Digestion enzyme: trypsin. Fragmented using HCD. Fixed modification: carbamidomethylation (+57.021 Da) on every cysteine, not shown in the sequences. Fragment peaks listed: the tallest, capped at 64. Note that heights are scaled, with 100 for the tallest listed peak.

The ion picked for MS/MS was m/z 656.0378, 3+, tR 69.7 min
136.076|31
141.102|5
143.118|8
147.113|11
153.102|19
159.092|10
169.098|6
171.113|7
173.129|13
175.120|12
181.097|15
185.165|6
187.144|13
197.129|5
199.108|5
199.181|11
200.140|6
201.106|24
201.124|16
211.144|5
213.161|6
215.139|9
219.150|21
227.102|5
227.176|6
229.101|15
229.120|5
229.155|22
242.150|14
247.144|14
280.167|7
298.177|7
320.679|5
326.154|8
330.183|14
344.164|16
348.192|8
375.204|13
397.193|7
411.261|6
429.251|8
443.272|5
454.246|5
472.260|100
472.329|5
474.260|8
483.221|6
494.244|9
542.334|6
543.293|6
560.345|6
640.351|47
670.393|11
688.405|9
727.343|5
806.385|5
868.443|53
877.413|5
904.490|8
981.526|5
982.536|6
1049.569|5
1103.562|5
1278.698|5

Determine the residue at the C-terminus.
Lysine, i.e. K.

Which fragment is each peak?
y1 +K 147.113
y3 +PM 375.204
y4 +P 472.260
y5 +A 543.293
y6 +P 640.351
y6^2 320.679
y8 +PM 868.443
y9 +I 981.526
y12 +PTV 1278.698
b2 +VF 247.144
b3 +T 348.192
b5 +VL 560.345
b6 +Q 688.405
y4-H2O 454.246
b3-H2O 330.183
b4-H2O 429.251
b5-H2O 542.334
b6-H2O 670.393
a2 219.150
int. PA-CO 141.102
int. PA 169.098
int. PT-CO 171.113
int. TV-CO 173.129
int. PT-H2O 181.097
int. VL-CO 185.165
int. PT 199.108
int. PM-CO 201.106
int. TV 201.124
int. IP 211.144
int. VL 213.161
int. PM 229.101
int. LQ 242.150
int. PTV-H2O 280.167
int. PTV 298.177
int. PMP 326.154
int. PMPA 397.193
int. PTVI 411.261
int. PMPAP 494.244
y9 M+1 982.536

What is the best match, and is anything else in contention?
VFTVLQPTVIPMPAPPMK, probability 99%

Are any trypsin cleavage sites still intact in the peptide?
There are none.

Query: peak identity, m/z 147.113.
The identity of the m/z 147.113 peak is y1: the last residue (K), charge 1+.